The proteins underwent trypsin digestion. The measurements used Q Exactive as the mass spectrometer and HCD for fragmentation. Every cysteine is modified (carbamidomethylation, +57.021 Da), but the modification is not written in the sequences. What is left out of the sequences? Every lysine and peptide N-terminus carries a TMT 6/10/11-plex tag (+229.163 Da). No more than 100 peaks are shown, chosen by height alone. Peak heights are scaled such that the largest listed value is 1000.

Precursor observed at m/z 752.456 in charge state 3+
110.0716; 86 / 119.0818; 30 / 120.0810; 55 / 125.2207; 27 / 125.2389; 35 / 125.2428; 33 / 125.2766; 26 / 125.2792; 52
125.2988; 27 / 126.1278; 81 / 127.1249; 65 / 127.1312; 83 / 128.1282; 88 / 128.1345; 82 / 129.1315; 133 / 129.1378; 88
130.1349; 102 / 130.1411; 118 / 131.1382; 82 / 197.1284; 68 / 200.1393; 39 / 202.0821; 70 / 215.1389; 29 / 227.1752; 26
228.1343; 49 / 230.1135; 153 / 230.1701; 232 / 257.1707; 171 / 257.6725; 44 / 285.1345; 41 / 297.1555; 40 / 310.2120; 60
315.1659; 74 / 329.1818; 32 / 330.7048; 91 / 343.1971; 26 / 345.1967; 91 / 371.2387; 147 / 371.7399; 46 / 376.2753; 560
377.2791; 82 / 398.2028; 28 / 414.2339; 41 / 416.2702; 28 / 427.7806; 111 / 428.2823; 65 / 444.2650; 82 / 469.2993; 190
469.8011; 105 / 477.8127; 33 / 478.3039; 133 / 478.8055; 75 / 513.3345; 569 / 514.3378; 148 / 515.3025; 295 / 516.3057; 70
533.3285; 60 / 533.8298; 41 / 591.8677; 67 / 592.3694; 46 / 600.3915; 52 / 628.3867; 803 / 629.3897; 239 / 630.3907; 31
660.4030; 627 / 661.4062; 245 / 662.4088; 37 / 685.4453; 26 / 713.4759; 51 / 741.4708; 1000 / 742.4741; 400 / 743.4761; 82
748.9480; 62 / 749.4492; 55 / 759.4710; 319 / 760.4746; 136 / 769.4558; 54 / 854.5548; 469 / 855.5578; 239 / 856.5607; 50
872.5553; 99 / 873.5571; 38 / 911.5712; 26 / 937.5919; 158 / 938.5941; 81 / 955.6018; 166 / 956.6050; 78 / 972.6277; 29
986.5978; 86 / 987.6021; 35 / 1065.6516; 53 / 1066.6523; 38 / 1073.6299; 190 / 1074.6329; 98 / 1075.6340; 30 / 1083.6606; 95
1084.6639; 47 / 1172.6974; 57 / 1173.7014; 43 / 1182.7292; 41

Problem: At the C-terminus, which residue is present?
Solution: Lysine [K].

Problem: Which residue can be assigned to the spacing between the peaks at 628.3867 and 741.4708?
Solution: The gap comes to 113.0841. The residue that fits is leucine or isoleucine (L/I), residue mass 113.0841.

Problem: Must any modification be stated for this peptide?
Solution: No, none.

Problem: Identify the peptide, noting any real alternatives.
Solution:
- DVALLLTQVSNLVFHK (0.99)

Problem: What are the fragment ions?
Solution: 110.0716 -> imm H | 120.0810 -> imm F | 126.1278 -> tag reporter | 127.1249 -> tag reporter | 127.1312 -> tag reporter | 128.1282 -> tag reporter | 128.1345 -> tag reporter | 129.1315 -> tag reporter | 129.1378 -> tag reporter | 130.1349 -> tag reporter | 130.1411 -> tag reporter | 131.1382 -> tag reporter | 197.1284 -> LT-H2O internal | 200.1393 -> QV-CO internal | 202.0821 -> SN internal | 215.1389 -> LT internal | 227.1752 -> LL internal | 228.1343 -> QV internal | 230.1135 -> TQ internal | 230.1701 -> intact tag | 257.1707 -> y(2)(2+) | 257.6725 -> y(2)(2+)+i | 285.1345 -> FH internal | 297.1555 -> QVS-H2O internal | 315.1659 -> QVS internal | 329.1818 -> TQV internal | 330.7048 -> y(3)(2+) | 343.1971 -> LTQ internal | 345.1967 -> b(1) | 376.2753 -> y(1) | 377.2791 -> y(1)+i | 414.2339 -> VSNL internal | 416.2702 -> a(2) | 444.2650 -> b(2) | 513.3345 -> y(2) | 514.3378 -> y(2)+i | 515.3025 -> b(3) | 516.3057 -> b(3)+i | 600.3915 -> a(4) | 628.3867 -> b(4) | 629.3897 -> b(4)+i | 630.3907 -> b(4)+2i | 660.4030 -> y(3) | 661.4062 -> y(3)+i | 662.4088 -> y(3)+2i | 713.4759 -> a(5) | 741.4708 -> b(5) | 742.4741 -> b(5)+i | 743.4761 -> b(5)+2i | 748.9480 -> y(11)-H2O(2+) | 749.4492 -> y(11)-H2O(2+)+i | 759.4710 -> y(4) | 760.4746 -> y(4)+i | 854.5548 -> b(6) | 855.5578 -> b(6)+i | 856.5607 -> b(6)+2i | 872.5553 -> y(5) | 873.5571 -> y(5)+i | 937.5919 -> b(7)-H2O | 938.5941 -> b(7)-H2O+i | 955.6018 -> b(7) | 956.6050 -> b(7)+i | 986.5978 -> y(6) | 987.6021 -> y(6)+i | 1065.6516 -> b(8)-H2O | 1066.6523 -> b(8)-H2O+i | 1073.6299 -> y(7) | 1074.6329 -> y(7)+i | 1075.6340 -> y(7)+2i | 1083.6606 -> b(8) | 1084.6639 -> b(8)+i | 1172.6974 -> y(8) | 1173.7014 -> y(8)+i | 1182.7292 -> b(9)

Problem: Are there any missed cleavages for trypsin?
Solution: No site was missed.